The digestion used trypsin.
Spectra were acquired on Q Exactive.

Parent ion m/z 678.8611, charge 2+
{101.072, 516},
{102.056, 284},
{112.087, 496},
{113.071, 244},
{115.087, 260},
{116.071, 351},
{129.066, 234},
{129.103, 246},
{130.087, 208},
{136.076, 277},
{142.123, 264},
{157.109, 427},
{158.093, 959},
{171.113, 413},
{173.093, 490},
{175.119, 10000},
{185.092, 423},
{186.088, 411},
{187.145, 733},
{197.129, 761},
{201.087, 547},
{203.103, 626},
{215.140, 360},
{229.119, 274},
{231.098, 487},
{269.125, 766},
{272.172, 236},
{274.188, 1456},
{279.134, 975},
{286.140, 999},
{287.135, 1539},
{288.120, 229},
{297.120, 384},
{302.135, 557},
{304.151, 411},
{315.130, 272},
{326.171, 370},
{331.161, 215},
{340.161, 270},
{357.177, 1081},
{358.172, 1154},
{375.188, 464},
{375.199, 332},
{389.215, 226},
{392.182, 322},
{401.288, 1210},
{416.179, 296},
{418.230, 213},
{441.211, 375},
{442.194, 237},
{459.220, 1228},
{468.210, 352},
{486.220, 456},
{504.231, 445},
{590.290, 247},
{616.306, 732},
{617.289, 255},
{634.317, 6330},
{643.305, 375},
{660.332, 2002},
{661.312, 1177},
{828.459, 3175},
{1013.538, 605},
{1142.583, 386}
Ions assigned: 175.119 is y1; 828.459 is y7; 274.188 is y2; 357.177 is internal-QLD; 158.093 is y1-NH3; 197.129 is b2-H2O; 187.145 is a2; 1013.538 is y9; 101.072 is immonium Q; 112.087 is immonium R-NH3; 157.109 is y1-H2O; 1142.583 is y10; 297.120 is internal-EGQ-H2O; 326.171 is b3-H2O; 215.140 is b2; 416.179 is internal-TEGQ; 102.056 is immonium E; 315.130 is internal-EGQ; 288.120 is internal-TEG; 389.215 is y3
Proposed sequence: ITEGQPTQLDVR (99%)
Modifications: none | Elemental formula: C57H97N17O21 | Precursor error: +2.3 ppm | Matched intensity: 44% | Precursor neutral mass: 1355.708 Da